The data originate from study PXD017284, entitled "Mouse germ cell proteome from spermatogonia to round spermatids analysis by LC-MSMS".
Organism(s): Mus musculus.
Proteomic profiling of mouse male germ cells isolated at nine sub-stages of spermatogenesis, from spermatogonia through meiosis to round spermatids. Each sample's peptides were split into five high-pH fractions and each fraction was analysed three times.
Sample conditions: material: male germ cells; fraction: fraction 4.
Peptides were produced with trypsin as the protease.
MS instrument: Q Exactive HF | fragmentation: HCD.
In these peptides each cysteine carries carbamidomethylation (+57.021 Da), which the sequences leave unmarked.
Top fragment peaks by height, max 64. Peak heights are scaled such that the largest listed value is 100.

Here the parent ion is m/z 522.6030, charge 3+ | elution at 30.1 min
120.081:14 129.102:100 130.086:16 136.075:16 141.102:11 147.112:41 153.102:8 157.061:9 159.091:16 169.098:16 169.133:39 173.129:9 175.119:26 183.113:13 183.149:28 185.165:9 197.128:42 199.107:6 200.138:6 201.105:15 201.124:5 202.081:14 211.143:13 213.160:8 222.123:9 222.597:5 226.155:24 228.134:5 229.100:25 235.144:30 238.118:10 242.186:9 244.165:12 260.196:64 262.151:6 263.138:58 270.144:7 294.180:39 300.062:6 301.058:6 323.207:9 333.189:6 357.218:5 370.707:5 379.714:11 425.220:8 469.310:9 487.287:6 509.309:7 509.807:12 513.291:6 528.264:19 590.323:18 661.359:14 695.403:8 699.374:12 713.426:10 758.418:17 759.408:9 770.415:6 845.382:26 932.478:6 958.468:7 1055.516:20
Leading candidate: SNPVIPISSSNHSAR
How sure: fairly confident
Molecular formula: C65H108N22O23
Mass error: -5.5 ppm
Explained intensity: 13%
Bonds covered: 6 of 14
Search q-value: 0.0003
Protein match: CCR4-NOT transcription complex subunit 4 (Cnot4, Q8BT14)
Protein's organism: Mus musculus
Neutral mass: 1564.787 Da
Stretches of unproven order: S1-N2, P3-I5, S8-H12, S13-A14
What each peak is:
y1	175.12
y8	845.38
y10	1055.52
y10²⁺	528.26
b6-H2O	590.32
b2	202.08
y9	958.47
y3	333.19